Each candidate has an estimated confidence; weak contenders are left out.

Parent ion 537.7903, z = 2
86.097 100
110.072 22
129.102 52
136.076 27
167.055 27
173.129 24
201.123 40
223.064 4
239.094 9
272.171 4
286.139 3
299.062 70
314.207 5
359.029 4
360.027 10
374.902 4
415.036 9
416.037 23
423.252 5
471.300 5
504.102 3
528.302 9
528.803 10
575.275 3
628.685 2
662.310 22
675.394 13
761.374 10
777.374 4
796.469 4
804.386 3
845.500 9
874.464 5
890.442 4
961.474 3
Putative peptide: SLLVSEEAAR - good, 90%
Modifications: none
Elemental formula: C45H79N13O17
Calculated mass: 1073.5717 Da
Error: -5.2 ppm
Intensity explained: 38%
Backbone bonds with an ion: 4 of 9
Protein match: TOG domain-containing protein (gcn-1, B3CJ34)
Peak identities:
mz,ion
86.097,imm. L/I
173.129,a2
201.123,b2
314.207,b3
575.275,y5
662.310,y6
761.374,y7
874.464,y8
Probable co-eluting peptide: EVGLGFKAPR, charge 2, m/z 537.31; its peaks: y2 272.171, b3 286.139, y4 471.300, y6 675.394, y8 845.500

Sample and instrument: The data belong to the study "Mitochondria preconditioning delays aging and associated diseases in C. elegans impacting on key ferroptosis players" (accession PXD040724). The sample was prepared from Caenorhabditis elegans. The study asks whether mild iron depletion, through frataxin silencing or the iron chelator bipyridine, protects C. elegans against hypoxia-, age- and proteotoxicity-induced neuromuscular decline, possibly by counteracting ferroptosis. Proteomics of worm lysates was used to examine the mechanism. The sample: material: whole worms; extract: tryptic digest of worm lysate. enzyme=trypsin. Mass spectrometer used: Q Exactive.